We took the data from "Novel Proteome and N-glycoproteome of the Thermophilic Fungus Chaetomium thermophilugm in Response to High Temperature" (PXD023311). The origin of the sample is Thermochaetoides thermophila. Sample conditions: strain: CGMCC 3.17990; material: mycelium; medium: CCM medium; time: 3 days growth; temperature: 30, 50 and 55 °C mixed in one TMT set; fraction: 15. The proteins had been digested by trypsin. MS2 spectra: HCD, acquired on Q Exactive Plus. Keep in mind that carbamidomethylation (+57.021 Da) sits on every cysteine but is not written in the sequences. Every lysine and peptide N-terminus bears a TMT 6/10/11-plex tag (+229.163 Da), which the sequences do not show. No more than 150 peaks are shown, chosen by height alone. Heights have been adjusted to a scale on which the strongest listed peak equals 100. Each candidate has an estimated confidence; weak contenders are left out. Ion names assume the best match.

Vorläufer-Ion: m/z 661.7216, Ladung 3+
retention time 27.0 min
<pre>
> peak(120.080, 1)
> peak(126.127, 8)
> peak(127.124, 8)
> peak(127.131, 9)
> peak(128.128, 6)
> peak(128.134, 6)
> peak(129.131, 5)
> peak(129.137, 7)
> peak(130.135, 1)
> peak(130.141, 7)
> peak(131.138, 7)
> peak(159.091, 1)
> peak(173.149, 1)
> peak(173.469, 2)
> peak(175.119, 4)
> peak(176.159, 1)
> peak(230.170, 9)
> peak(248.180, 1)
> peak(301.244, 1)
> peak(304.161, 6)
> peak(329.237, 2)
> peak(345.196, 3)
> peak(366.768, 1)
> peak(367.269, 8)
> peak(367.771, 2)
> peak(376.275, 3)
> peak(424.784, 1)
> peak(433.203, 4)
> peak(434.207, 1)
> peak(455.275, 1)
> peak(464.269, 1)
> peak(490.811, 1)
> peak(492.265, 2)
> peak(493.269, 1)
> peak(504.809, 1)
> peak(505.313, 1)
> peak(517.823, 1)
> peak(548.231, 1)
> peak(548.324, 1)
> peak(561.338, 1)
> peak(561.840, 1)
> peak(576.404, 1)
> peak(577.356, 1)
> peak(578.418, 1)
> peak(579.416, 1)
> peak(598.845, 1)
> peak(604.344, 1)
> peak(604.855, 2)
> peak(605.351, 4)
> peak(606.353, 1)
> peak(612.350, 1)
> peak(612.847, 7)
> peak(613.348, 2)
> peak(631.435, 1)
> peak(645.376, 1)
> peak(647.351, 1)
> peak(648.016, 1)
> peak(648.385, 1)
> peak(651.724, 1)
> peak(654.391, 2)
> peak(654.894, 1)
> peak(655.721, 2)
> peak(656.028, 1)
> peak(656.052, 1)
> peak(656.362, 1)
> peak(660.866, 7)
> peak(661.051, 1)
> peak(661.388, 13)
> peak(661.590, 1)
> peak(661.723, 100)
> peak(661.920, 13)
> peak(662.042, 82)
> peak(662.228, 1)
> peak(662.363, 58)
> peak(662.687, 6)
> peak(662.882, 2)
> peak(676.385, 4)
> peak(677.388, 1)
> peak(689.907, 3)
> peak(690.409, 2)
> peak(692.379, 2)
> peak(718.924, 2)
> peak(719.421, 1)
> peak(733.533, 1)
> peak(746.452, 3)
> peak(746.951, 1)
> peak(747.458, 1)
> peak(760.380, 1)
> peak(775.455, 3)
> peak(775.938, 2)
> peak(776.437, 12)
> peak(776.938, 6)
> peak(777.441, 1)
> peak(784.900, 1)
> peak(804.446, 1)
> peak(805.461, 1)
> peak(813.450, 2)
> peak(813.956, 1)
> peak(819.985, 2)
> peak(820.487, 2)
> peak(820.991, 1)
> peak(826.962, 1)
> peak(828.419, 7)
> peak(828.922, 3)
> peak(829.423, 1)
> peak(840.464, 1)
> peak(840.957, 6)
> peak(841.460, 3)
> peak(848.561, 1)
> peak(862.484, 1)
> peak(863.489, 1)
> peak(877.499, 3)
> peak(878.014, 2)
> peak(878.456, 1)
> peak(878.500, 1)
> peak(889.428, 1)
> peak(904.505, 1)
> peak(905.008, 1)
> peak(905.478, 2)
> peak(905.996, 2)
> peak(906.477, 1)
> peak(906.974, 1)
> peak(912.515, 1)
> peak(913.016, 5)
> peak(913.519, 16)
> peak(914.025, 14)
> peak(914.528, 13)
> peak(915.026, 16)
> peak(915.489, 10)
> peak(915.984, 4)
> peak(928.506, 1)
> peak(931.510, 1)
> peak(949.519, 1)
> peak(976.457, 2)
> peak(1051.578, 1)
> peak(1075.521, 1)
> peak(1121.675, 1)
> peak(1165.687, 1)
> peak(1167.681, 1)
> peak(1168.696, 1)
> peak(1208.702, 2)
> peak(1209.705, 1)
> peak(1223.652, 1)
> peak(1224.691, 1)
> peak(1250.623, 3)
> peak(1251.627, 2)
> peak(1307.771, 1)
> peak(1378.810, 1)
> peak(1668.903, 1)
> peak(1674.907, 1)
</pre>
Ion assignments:
  376.275 y1
  733.533 y2
  367.269 y2++
  848.561 y3
  424.784 y3++
  517.823 y4++
  1121.675 y5
  561.338 y5++
  1208.702 y6
  604.855 y6++
  1307.771 y7
  654.391 y7++
  1378.810 y8
  689.907 y8++
  746.452 y9++
  819.985 y10++
  345.196 b1
  492.265 b2
  605.351 b3
  676.385 b4
  775.455 b5
  862.484 b6
  949.519 b7
  1250.623 b9
  804.446 b10++
  931.510 b7-H2O
  464.269 a2
  577.356 a3
  747.458 a5
  655.721 precursor-H2O+++
  661.723 precursor+++
  120.080 imm. F
  159.091 imm. W
  230.170 tag ion
  126.127 reporter ion
  127.124 reporter ion
  127.131 reporter ion
  128.128 reporter ion
  128.134 reporter ion
  129.131 reporter ion
  129.137 reporter ion
  130.135 reporter ion
  130.141 reporter ion
  131.138 reporter ion
  367.771 y2++ M+1
  493.269 b2 M+1
  561.840 y5++ M+1
  606.353 b3 M+1
  654.894 y7++ M+1
  656.052 precursor-H2O+++ M+1
  677.388 b4 M+1
  690.409 y8++ M+1
  746.951 y9++ M+1
  820.487 y10++ M+1
  820.991 y10++ M+2
  863.489 b6 M+1
  1209.705 y6 M+1
  1251.627 b9 M+1
Putative peptide: DFLAVSSWDKK (99%)
Modifications: only the fixed ones; Precursor error: -0.8 ppm; Explained intensity: 39%; Bonds covered: 10 of 10; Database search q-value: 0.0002; Observed mass: 1982.143 Da; Residues the ladder does not order: none